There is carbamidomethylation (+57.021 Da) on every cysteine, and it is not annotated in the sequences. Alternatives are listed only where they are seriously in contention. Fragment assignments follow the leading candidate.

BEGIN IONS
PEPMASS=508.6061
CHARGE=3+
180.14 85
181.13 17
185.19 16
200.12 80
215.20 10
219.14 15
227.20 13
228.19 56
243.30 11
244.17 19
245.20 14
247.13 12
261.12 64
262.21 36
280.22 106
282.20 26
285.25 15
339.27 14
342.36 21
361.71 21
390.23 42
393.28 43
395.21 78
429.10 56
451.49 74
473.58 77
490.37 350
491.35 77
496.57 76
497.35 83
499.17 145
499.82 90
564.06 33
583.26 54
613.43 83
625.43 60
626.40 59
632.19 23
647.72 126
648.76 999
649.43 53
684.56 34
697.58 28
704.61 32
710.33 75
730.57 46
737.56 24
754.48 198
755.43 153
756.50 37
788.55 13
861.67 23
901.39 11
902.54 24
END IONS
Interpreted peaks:
| m/z | ion |
|---|---|
| 697.58 | y5 |
| 564.06 | y10^2+ |
| 613.43 | y11^2+ |
| 648.76 | y12^2+ |
| 228.19 | b2 |
| 282.20 | b3-NH3 |
| 200.12 | a2 |
Peptide: NIAVSAEAAQDYK[Label:13C(6)15N(2)]K[Label:13C(6)15N(2)]
Confidence: 0.99
Competing matches: none
Modified residues: a heavy SILAC label on K13 and a heavy SILAC label on K14
Monoisotopic mass: 1522.7962 Da
Mass error: +0.2 ppm
Share of listed intensity explained: 32%
Bond coverage: 4 of 13
From protein: Pyruvate kinase (pyk, Q99TG5)
Position in protein: 329-342
Measured neutral mass: 1522.796 Da
Order not fixed by the main ion series: N1-I2, S5-A9, Q10-K14

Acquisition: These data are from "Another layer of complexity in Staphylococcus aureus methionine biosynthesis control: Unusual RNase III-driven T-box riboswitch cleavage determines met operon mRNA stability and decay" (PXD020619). Organism of origin: Staphylococcus aureus subsp. aureus str. Newman. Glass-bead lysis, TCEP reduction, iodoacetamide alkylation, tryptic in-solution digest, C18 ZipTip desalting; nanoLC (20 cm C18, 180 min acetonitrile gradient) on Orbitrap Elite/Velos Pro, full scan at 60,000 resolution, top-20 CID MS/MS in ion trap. The digest was prepared with trypsin. Fragment tolerance: 0.5 m/z.